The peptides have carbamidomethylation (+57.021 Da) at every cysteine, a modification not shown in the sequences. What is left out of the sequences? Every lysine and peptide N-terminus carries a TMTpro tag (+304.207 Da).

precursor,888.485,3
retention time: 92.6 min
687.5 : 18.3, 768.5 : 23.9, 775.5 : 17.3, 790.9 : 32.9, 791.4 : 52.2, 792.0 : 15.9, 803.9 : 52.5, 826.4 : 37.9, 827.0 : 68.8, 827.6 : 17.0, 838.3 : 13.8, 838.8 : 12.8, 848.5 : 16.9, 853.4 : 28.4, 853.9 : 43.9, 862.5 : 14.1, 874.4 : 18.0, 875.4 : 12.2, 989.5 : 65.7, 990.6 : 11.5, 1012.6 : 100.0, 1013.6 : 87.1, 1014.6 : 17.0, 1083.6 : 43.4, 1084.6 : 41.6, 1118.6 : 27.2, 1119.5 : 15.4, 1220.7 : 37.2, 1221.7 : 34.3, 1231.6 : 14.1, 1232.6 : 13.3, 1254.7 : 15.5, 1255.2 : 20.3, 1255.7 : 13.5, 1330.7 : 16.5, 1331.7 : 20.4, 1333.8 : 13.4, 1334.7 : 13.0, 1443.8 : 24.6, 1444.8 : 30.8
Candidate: PELTEN[+0.9840]EIVIHAPLDVVWQR - 95%
Modifications: deamidation on N6
Formula: C115[13C]7H192N28[15N]2O36
Calculated monoisotopic mass: 2662.4291 Da
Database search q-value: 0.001
Ions assigned:
- y8, 1012.6
- b6, 989.5
- b11 2+, 791.4
- y9, 1083.6
- b12 2+, 826.4
- y10, 1220.7
- y10 M+1, 1221.7
- b7, 1118.6
- b10, 1443.8
- y5, 687.5
- b5, 874.4
- b9, 1330.7
- b7 M+1, 1119.5
- b8, 1231.6
- y14 2+, 838.3
- y11, 1333.8
- b8 M+1, 1232.6
- y11 M+1, 1334.7
- b5 M+1, 875.4
- b6 M+1, 990.6

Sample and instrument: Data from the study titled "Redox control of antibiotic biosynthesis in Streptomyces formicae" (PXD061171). The analysed material came from Streptomyces formicae. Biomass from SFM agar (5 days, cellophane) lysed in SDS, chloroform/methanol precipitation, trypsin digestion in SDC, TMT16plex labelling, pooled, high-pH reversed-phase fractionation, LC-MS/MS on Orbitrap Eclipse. Conditions of this sample: material: whole-cell biomass; medium: SFM agar; time: 5 days growth. Enzyme: trypsin. How were the spectra acquired? On Orbitrap Eclipse, using CID. Expect fragment mass errors of up to 0.5 m/z.